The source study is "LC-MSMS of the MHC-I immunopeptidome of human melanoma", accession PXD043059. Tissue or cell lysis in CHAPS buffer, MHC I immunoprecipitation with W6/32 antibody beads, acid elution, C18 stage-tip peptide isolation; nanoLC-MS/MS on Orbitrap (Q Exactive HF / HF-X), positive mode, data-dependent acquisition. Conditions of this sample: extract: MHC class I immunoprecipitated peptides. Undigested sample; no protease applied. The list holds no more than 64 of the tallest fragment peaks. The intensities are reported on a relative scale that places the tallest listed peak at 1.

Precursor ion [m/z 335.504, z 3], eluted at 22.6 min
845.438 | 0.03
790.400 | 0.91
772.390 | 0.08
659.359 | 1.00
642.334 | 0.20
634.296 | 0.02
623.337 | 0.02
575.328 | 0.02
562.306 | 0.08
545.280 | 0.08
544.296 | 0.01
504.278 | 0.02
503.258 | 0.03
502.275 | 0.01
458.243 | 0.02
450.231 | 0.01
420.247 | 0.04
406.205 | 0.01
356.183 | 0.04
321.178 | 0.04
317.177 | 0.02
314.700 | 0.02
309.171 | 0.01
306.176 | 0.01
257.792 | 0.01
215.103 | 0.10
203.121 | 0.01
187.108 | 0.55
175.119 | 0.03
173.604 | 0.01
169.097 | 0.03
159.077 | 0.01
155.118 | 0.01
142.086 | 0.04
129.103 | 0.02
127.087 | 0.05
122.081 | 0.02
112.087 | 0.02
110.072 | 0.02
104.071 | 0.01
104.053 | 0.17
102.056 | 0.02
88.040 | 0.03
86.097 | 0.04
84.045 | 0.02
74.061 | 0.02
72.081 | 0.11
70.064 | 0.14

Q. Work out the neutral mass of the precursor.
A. Evaluating 3 × (m/z − 1.00728) gives 1003.490 Da.

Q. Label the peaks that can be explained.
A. y1 (175.119), y5 (562.306), y6 (659.359), y7 (790.400), b2 (215.103), y4-NH3 (458.243), y5-H2O (544.296), y5-NH3 (545.280), y6-NH3 (642.334), y6-H2O 2+ (321.178), y7-H2O (772.390), a1 (88.040), a2 (187.108), Imm-P (70.064), Imm-V (72.081), Imm-M (104.053), Imm-R-NH3 (112.087)

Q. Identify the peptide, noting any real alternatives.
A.
* DVMPSGRSR	confident, 99%

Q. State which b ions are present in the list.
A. b2.

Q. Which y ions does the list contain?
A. y1, y5, y6 and y7.

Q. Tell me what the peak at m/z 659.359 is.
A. What appears at m/z 659.359 is y6, namely the last 6 residues (PSGRSR), charge 1+.